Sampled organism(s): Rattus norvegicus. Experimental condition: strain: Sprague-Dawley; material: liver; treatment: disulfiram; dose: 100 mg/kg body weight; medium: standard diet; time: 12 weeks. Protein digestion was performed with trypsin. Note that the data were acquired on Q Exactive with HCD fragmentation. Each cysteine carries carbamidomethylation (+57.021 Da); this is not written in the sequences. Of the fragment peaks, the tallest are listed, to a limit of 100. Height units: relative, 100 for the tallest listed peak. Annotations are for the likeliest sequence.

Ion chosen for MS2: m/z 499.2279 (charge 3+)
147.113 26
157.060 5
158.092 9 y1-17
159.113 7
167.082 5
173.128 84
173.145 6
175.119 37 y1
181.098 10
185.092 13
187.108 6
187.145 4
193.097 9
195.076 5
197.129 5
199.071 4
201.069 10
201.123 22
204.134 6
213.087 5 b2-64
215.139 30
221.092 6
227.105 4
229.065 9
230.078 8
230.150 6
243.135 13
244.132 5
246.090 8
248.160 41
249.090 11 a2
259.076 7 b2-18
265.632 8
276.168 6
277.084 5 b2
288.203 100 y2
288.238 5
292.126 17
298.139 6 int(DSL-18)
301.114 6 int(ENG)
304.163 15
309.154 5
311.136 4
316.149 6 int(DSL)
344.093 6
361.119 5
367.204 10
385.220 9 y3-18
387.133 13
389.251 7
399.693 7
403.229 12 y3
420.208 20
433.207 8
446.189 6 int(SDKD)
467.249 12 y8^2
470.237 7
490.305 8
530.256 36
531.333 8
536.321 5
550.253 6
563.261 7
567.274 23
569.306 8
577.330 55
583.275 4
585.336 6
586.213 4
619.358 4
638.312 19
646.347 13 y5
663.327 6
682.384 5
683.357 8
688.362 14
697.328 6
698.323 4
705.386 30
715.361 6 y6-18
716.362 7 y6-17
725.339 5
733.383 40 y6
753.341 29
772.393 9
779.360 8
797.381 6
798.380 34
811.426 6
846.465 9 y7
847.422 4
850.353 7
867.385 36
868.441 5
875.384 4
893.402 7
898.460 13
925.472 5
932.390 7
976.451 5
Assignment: M(ox)ENGDSLSDKDLR
Assignment confidence: confident
Mods: oxidation on M1; Intensity explained: 24%; Precursor neutral mass: 1494.662 Da; Order not shown by the fragments: M1-E2, N3-D5, D9-K10
Likely also present: AGYQSTLTR (2+), giving 276.168 y2 | 292.126 b3 | 389.251 y3 | 577.330 y5 | 705.386 y6 | 925.472 y8